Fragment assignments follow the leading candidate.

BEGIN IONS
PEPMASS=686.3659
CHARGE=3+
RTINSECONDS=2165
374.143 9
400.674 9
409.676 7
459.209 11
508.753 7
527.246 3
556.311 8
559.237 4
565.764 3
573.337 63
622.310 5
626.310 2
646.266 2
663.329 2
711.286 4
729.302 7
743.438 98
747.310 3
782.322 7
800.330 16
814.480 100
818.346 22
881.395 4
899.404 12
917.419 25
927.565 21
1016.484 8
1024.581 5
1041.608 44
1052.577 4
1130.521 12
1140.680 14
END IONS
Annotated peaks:
y5 573.337
y7 743.438
y8 814.480
y9 927.565
y10 1041.608
y11 1140.680
b5 559.237
b6 646.266
b7 747.310
b8 818.346
b9 917.419
b10 1016.484
b11 1130.521
y5-NH3 556.311
y10-NH3 1024.581
b7-H2O 729.302
b8-H2O 800.330
b9-H2O 899.404
Best candidate: NC(cam)VQGSTAVVNLAGLPISTR
Conf.: high, 99%
Mass error: +1.1 ppm; Share of listed intensity explained: 86%

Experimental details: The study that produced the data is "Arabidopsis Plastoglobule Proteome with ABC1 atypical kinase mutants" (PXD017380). Sampled organism(s): Arabidopsis thaliana. Conditions of this sample: strain: Col-0; time: 2.5 weeks growth; medium: soil, 16 hour photoperiod. Protease used: trypsin. MS instrument: Q Exactive.